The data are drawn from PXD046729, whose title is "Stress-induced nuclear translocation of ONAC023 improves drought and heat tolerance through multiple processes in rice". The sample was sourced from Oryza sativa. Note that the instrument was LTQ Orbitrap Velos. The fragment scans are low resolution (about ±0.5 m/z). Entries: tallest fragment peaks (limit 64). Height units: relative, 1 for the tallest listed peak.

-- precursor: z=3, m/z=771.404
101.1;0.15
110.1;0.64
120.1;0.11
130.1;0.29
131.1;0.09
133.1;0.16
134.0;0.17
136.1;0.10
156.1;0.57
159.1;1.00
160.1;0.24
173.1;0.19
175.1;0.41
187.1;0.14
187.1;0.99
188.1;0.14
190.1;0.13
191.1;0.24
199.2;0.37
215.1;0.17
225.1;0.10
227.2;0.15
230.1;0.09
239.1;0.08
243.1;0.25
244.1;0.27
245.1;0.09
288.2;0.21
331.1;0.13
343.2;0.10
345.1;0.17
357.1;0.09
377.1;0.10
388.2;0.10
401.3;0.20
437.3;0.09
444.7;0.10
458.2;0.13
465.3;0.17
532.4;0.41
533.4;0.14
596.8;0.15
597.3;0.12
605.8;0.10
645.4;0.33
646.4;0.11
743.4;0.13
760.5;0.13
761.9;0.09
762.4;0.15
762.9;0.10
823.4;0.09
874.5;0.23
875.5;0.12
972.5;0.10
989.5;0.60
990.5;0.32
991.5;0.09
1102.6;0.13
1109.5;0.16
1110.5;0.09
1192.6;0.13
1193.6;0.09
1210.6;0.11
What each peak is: no assignments
Shortlist: unassigned
Observed mass: 2311.190 Da